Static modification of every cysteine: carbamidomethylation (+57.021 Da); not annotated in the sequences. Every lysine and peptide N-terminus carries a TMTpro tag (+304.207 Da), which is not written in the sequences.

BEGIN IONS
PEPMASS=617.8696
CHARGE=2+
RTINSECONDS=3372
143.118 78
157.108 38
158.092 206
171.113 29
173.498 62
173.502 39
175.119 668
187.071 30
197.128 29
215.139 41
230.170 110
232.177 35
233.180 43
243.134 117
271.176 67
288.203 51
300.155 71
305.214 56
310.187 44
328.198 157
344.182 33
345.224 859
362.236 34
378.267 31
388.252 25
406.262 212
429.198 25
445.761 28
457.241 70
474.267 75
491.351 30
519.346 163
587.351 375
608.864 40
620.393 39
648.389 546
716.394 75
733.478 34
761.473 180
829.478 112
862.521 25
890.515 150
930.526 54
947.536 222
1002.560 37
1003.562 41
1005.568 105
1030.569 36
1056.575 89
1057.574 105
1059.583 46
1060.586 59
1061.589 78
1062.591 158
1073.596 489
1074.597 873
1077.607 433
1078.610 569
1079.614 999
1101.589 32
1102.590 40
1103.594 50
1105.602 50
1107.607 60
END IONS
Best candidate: TIEIEGLR
Confidence: very high, 99%
Precursor error: -0.6 ppm | Explained intensity: 50% | Backbone bonds with an ion: 7 of 7 | Organism: Rattus norvegicus | Measured neutral mass: 1233.725 Da | Residues whose order the peaks leave open: none
Fragment assignments:
  143.118 internal GL-CO
  157.108 y1-H2O
  158.092 y1-NH3
  171.113 internal GL
  175.119 y1
  187.071 internal EG
  215.139 internal IE-CO
  243.134 internal IE
  271.176 y2-NH3
  288.203 y2
  300.155 internal IEG
  305.214 tag ion
  328.198 y3-NH3
  345.224 y3
  378.267 a1
  406.262 b1
  429.198 internal EIEG
  457.241 y4-NH3
  474.267 y4
  491.351 a2
  519.346 b2
  587.351 y5
  608.864 precursor-H2O++
  620.393 a3
  648.389 b3
  716.394 y6
  733.478 a4
  761.473 b4
  829.478 y7
  862.521 a5
  890.515 b5
  947.536 b6

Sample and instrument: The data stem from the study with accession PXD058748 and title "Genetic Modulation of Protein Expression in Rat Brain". In terms of species, the sample is from Rattus norvegicus. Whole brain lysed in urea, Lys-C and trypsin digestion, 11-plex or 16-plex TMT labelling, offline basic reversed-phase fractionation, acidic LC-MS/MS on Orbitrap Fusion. Sample details: material: whole brain. Proteins were digested with trypsin. These are HCD spectra acquired on Orbitrap Fusion.